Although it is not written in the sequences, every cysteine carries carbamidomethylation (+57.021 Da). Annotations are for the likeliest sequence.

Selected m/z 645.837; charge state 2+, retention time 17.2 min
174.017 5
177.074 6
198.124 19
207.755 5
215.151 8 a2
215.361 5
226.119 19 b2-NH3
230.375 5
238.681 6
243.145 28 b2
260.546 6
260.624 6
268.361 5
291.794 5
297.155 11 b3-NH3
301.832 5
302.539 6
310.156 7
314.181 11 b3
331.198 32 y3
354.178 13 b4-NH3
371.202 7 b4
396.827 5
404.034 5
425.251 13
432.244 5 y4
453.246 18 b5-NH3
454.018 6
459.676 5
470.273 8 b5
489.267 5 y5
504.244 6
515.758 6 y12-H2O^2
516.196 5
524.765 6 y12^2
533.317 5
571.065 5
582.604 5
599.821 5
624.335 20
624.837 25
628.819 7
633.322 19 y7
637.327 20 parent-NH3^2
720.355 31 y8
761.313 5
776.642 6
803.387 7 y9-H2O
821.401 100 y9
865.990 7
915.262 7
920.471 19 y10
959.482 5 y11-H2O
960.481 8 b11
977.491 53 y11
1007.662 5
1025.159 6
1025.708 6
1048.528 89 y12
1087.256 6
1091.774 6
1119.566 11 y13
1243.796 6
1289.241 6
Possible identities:
#1 [+43.0058]-KAAGVTSGSGTPSK, moderate
#2 K[+43.0058]AAGVTSGSGTPSK, very low
These differ only in where the modification sits.
Protein: Large ribosomal subunit protein uL11 (rplK, Q3ZXX7); Protein positions: 81-94; Observed mass: 1289.659 Da

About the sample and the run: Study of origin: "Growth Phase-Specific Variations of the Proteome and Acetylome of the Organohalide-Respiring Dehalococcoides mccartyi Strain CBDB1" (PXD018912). This sample is of Dehalococcoides mccartyi CBDB1 origin. Urea lysis with freeze/thaw and sonication, DTT/IAA, trypsin digestion, C18 desalting; acetyl-lysine peptides enriched with PTMScan antibody beads; nanoLC C18 100 min gradient, Orbitrap Fusion or Q Exactive HF, HCD data-dependent acquisition. Sample details: strain: CBDB1; material: cells; medium: carbonate-buffered synthetic medium with acetate, hydrogen and 1,2,3-trichlorobenzene. The enzyme used for digestion was trypsin.